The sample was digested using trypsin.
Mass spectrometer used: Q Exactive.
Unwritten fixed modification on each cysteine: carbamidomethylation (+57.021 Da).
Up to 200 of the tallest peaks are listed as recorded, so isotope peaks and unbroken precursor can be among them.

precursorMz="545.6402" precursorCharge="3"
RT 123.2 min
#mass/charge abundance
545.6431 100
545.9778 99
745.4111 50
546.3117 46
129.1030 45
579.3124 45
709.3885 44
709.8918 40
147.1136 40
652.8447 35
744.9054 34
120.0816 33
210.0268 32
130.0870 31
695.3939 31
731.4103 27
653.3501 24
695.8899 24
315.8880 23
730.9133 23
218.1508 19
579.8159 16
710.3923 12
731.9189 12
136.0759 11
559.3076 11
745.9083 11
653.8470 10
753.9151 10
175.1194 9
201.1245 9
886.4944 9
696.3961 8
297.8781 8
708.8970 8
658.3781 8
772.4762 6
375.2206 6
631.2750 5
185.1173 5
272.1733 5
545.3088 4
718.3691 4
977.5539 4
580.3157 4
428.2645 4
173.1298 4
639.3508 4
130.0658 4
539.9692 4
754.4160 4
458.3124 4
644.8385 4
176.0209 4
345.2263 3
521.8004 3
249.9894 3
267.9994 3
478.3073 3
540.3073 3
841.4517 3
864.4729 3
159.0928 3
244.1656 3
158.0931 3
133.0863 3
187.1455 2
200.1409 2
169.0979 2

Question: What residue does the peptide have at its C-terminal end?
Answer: The residue is lysine (K).

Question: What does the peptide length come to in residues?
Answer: The peptide has 14 residues.

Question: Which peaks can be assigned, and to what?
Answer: immonium F (120.0816); y(1)-H2O+ (129.1030); y(1)-NH3+ (130.0870); y(1)+ (147.1136); y(2)-H2O+ (200.1409); y(2)-NH3+ (201.1245); y(2)+ (218.1508); y(6)++ (375.2206); b(4)+ (428.2645); y(4)+ (478.3073); b(9)++ (521.8004); prec-NH3+++ (539.9692); prec-NH3+++ M+1 (540.3073); prec+++ (545.6431); prec+++ M+1 (545.9778); prec+++ M+2 (546.3117); b(5)+ (559.3076); b(10)++ (579.3124); b(10)++ M+1 (579.8159); b(10)++ M+2 (580.3157); b(11)++ (652.8447); b(11)++ M+1 (653.3501); b(11)++ M+2 (653.8470); b(6)+ (658.3781); y(12)-H2O++ (695.3939); y(12)-H2O++ M+1 (695.8899); y(12)-H2O++ M+2 (696.3961); b(12)++ (709.3885); b(12)++ M+1 (709.8918); b(12)++ M+2 (710.3923); y(13)-H2O++ (730.9133); y(6)-H2O+ (731.4103); b(13)++ (744.9054); b(13)++ M+1 (745.4111); b(13)++ M+2 (745.9083); y(7)+ (864.4729); b(8)+ (886.4944); y(8)+ (977.5539)

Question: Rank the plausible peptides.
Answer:
1. RALSMVIDRDFLAK [almost certain]

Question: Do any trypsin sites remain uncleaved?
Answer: 2, located after R1 and R9.